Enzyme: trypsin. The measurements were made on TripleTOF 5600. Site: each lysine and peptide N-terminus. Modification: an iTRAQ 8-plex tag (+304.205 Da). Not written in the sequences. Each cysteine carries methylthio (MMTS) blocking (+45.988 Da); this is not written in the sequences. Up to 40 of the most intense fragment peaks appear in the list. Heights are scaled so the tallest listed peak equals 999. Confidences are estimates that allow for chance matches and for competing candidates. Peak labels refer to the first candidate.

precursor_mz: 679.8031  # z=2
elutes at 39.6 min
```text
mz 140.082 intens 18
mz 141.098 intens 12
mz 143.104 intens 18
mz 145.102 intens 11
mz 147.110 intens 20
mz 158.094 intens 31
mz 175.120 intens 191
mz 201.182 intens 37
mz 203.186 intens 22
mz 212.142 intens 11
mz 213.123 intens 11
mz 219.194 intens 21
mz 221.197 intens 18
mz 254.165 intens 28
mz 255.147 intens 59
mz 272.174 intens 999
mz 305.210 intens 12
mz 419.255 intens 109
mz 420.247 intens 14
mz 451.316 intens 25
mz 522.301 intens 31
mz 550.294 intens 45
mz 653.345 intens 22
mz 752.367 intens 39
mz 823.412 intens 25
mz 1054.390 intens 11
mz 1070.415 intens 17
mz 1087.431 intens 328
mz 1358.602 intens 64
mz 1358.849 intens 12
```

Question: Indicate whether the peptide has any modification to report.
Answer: No, nothing to report.

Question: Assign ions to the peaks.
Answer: 175.120: y1 +R, 272.174: y2 +P, 419.255: b1 +N, 550.294: b2 +M, 752.367: b4 +MA, 823.412: b5 +A, 1087.431: b7 +CD, 158.094: y1-NH3, 255.147: y2-NH3, 1070.415: b7-NH3, 522.301: a2, 653.345: a3, 1358.602: parent, 305.210: intact tag

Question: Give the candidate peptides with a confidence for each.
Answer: NMMAACDPR (99%)

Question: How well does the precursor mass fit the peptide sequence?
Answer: The theoretical m/z is 679.8032, which gives an error of -0.1 ppm.

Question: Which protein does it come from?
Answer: Tubulin beta-3 chain (TUBB3, Q13509), residues 298 to 306; the same sequence is also encoded elsewhere (other genes: 8).

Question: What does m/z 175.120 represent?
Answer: Peak m/z 175.120 -> y1: the last residue (R), charge 1+.

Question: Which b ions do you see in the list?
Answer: b1, b2, b4, b5 and b7.